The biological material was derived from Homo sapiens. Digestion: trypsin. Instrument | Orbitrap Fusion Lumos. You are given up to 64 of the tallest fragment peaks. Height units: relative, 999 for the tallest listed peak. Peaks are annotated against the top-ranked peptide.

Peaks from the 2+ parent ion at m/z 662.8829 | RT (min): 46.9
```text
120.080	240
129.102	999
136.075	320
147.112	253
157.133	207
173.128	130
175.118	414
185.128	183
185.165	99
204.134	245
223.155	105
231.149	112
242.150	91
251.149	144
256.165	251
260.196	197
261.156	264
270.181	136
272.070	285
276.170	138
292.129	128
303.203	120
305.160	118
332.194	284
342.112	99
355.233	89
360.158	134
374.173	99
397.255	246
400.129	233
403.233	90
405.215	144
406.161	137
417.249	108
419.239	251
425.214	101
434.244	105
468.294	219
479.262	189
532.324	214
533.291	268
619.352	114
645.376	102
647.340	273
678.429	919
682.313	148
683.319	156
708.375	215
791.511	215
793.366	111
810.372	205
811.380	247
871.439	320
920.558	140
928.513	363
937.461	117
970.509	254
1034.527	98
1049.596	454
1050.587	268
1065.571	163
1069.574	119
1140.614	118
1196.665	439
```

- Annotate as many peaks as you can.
  - y(1) +K, 147.112
- y(2) +I, 260.196
- y(3) +H, 397.255
- y(4) +A, 468.294
- y(6) +PI, 678.429
- y(7) +I, 791.511
- y(8) +E, 920.558
- y(9) +E, 1049.596
- y(10) +F, 1196.665
- b(2) +KF, 276.170
- b(3) +E, 405.215
- b(5) +EI, 647.340
- b(8) +PIA, 928.513
- b(9) +H, 1065.571
- b(9)²⁺, 533.291
- y(1)-H2O, 129.102
- int. FEE, 406.161
- int. PIAH, 419.239
- int. PIAHI, 532.324
- imm. F, 120.080

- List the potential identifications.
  {"KFEEIPIAHIK": "99%"}

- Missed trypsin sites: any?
  Missed cleavages: 1; C-terminal to K1.

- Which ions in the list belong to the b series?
  b2, b3, b5, b8 and b9.

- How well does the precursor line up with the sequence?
  From the calculated m/z, 662.8848, an error of -2.9 ppm follows.